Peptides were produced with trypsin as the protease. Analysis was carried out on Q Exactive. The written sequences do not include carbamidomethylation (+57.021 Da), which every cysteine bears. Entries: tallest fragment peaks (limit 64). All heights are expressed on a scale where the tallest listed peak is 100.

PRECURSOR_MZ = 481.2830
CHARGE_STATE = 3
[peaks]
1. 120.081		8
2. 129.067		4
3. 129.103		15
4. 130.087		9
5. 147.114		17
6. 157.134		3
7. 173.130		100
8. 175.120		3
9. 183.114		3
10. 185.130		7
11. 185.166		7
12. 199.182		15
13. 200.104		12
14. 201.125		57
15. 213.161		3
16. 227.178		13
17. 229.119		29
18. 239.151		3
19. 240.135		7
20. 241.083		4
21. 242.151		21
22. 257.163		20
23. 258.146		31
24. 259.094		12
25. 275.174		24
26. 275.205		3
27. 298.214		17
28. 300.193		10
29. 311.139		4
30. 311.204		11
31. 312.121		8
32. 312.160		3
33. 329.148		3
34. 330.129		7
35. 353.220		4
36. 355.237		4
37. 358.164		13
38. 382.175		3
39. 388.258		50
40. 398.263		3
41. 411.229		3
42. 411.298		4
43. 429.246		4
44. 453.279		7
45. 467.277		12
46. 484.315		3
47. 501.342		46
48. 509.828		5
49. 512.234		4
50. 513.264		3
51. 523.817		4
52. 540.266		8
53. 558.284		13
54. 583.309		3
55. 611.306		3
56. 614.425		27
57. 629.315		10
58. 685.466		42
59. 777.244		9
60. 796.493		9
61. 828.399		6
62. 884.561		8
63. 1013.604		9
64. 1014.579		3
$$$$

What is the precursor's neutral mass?
In daltons, 1440.827, from (m/z − 1.00728) × 3.

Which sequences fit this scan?
SLVEEAQALILQK (prob. 0.99)

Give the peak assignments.
| m/z | ion |
|---|---|
| 129.103 | y1-H2O |
| 130.087 | y1-NH3 |
| 147.114 | y1 |
| 157.134 | int. AL-CO |
| 173.130 | a2 |
| 183.114 | b2-H2O |
| 185.130 | int. AL |
| 185.166 | int. LV-CO |
| 199.182 | int. LI-CO |
| 200.104 | int. AQ |
| 201.125 | b2 |
| 213.161 | int. LV |
| 227.178 | int. LI |
| 229.119 | int. VE |
| 241.083 | int. EE-H2O |
| 242.151 | int. LQ |
| 257.163 | y2-H2O |
| 258.146 | y2-NH3 |
| 259.094 | int. EE |
| 275.174 | y2 |
| 298.214 | int. ALI |
| 300.193 | b3 |
| 311.139 | int. EAQ-H2O |
| 312.121 | int. EEA-H2O |
| 329.148 | int. EAQ |
| 330.129 | int. EEA |
| 355.237 | int. ILQ |
| 358.164 | int. VEE |
| 388.258 | y3 |
| 411.229 | b4-H2O |
| 411.298 | int. ALIL |
| 484.315 | y4-NH3 |
| 501.342 | y4 |
| 540.266 | b5-H2O |
| 558.284 | b5 |
| 611.306 | b6-H2O |
| 614.425 | y5 |
| 629.315 | b6 |
| 685.466 | y6 |
| 796.493 | y7-NH3 |
| 828.399 | b8 |
| 884.561 | y8 |
| 1013.604 | y9 |

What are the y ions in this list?
y1, y2, y3, y4, y5, y6, y8 and y9.

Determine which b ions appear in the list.
b2, b3, b5, b6 and b8.

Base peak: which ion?
That peak, m/z 173.130, is a2: the first 2 residues (SL), charge 1+, minus CO.

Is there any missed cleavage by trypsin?
No, none.